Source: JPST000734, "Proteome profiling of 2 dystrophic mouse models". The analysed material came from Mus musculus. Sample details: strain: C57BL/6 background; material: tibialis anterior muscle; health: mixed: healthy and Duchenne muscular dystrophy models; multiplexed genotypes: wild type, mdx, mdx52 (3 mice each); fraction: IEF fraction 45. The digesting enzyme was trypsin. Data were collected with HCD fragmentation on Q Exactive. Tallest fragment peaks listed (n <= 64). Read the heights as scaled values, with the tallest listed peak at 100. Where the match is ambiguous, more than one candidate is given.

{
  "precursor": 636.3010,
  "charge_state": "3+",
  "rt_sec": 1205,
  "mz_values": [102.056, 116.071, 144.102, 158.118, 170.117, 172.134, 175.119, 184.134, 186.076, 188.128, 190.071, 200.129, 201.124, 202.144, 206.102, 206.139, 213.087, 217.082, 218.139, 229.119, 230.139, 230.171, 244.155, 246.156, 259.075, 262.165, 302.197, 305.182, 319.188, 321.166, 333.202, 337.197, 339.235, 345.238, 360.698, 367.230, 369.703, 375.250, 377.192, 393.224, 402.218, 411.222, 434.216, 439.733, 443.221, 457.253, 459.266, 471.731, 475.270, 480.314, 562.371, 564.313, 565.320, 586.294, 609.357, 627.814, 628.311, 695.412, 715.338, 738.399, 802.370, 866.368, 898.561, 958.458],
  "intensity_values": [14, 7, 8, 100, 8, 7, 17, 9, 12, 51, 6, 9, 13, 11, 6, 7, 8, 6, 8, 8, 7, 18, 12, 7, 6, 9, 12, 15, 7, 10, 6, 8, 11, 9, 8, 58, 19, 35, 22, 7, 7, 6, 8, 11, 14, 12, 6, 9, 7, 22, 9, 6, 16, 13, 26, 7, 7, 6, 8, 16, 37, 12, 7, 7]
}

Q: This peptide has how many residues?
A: The peptide is 14 residues long.

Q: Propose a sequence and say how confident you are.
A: (+229.16)-HLEEM(+15.99)GVSEEM(+15.99)QAR
Estimated confidence: secure, 99%

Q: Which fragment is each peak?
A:
- 367.230: b1
- 802.370: y7-64
- 609.357: b3
- 480.314: b2
- 369.703: b4^2+
- 230.171: intact tag
- 175.119: y1
- 738.399: b4
- 305.182: b3^2+
- 443.221: b5^2+
- 102.056: imm(E)
- 586.294: y5-64
- 457.253: y4-64
- 866.368: y7
- 339.235: a1
- 471.731: b6^2+
- 360.698: b4-18^2+
- 434.216: b5-18^2+
- 715.338: y6-64
- 246.156: y2
- 958.458: y9-64

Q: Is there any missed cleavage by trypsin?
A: It has none.

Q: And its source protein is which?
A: Prostacyclin synthase (Ptgis, O35074), residues 263 to 276.

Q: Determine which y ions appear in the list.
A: y1, y2 and y7.

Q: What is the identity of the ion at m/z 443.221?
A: The signal at m/z 443.221 corresponds to b5^2+, namely the first 5 residues (HLEEM), charge 2+.